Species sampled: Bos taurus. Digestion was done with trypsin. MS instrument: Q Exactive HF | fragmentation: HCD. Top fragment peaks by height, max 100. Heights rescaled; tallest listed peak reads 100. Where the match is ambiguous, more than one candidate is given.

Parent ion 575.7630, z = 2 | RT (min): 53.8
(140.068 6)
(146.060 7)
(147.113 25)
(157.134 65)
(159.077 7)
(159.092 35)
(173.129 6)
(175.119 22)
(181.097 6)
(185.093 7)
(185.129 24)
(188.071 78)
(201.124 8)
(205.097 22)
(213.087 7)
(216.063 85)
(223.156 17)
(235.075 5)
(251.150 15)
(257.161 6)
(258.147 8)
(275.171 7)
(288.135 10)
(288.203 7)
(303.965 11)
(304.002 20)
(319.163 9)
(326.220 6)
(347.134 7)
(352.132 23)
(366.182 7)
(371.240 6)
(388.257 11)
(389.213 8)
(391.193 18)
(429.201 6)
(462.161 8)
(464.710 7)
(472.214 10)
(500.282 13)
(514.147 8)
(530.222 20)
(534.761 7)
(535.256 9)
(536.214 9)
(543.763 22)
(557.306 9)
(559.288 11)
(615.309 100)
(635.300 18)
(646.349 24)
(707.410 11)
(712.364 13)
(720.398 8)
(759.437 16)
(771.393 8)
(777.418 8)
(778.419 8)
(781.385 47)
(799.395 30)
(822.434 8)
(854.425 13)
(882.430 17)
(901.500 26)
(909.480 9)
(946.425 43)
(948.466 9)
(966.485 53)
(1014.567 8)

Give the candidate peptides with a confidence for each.
TRLEDPSM[+15.9949]W
Certainty: almost certain, 99%

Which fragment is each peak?
159.092 -> W immonium, 205.097 -> y1, 288.135 -> y2-CH4SO, 352.132 -> y2, 371.240 -> b3, 391.193 -> b7-H2O++, 464.710 -> b8-H2O++, 500.282 -> b4, 536.214 -> y4, 543.763 -> precursor-CH4SO++, 615.309 -> b5, 712.364 -> b6, 781.385 -> b7-H2O, 799.395 -> b7, 882.430 -> b8-CH4SO, 946.425 -> b8
Probable co-eluting peptide: ALGSDTAFLQK/2 at m/z 575.81, with 147.113 -> y1, 185.129 -> b2, 275.171 -> y2, 388.257 -> y3, 707.410 -> y6, 822.434 -> y7, 966.485 -> y9